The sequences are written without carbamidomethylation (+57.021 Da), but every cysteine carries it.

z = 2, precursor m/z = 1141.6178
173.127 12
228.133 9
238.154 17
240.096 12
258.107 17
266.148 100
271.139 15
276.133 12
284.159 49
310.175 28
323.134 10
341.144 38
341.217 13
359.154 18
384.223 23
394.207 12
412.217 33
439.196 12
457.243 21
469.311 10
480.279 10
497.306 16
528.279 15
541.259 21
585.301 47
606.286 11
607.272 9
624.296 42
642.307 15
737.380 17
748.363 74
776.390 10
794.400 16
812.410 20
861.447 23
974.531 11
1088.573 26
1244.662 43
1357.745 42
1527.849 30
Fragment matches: b2-H2O+ = 266.148, y6+ = 748.363, b2+ = 284.159, y5+ = 585.301, y11+ = 1244.662, y12+ = 1357.745, b5-H2O+ = 624.296, QET-H2O internal = 341.144, b3+ = 412.217, y14+ = 1527.849, y2+ = 310.175, y9+ = 1088.573, y7+ = 861.447, a3+ = 384.223, y3+ = 457.243, b4+ = 541.259, b7+ = 812.410, QET internal = 359.154, b6-H2O+ = 737.380, QE internal = 258.107, b7-H2O+ = 794.400, GVN internal = 271.139, y4+ = 528.279, b5+ = 642.307, NLI internal = 341.217, QE-H2O internal = 240.096, GAF internal = 276.133, YGAF internal = 439.196, b3-H2O+ = 394.207, y8+ = 974.531, NL internal = 228.133
Call: [+42.0106]-LQQETLGILGVNLIYGAFYK [probable]
Modifications: acetylation on the N-terminus
Chemical formula: C108H168N24O30
Theoretical neutral mass: 2281.2358 Da
Share of listed intensity explained: 89%
Bonds covered: 16 of 19
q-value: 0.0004
Protein's organism: Flavobacterium johnsoniae

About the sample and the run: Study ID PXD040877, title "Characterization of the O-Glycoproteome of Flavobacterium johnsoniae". Sample source (organism): Flavobacterium johnsoniae UW101. Proteins were cut into peptides with trypsin. The instrument was Orbitrap Fusion Lumos.